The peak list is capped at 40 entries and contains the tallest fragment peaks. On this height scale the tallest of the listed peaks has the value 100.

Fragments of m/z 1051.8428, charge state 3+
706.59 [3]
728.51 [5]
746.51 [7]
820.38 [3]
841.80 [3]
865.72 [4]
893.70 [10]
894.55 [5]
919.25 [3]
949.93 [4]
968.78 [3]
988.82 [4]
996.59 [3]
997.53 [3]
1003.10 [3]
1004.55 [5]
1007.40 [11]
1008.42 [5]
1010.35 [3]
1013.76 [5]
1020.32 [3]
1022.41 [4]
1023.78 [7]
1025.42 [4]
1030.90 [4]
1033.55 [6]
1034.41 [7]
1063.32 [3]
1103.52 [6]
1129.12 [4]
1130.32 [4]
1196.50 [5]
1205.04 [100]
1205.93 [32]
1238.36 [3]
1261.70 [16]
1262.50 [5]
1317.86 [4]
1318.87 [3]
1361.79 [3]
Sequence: SDDDSLLPGIQPAEPSTLTTFSPEEIEHK [toss-up]
Matched peaks:
  728.51 b7-18
  746.51 b7
  919.25 b18^2
  968.78 y8
  1007.40 y18^2
  1013.76 b10
  1205.04 y22^2

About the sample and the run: The sample was obtained from Selaginella moellendorffii. Recorded for this sample: run type: fraction series; material: green tissue; extract: native protein extract, size exclusion chromatography; fraction: SEC fraction 03. The sample was digested using trypsin. The mass spectrometer was Orbitrap Fusion Lumos. Fragment masses are of low resolution, good to about 0.5 m/z.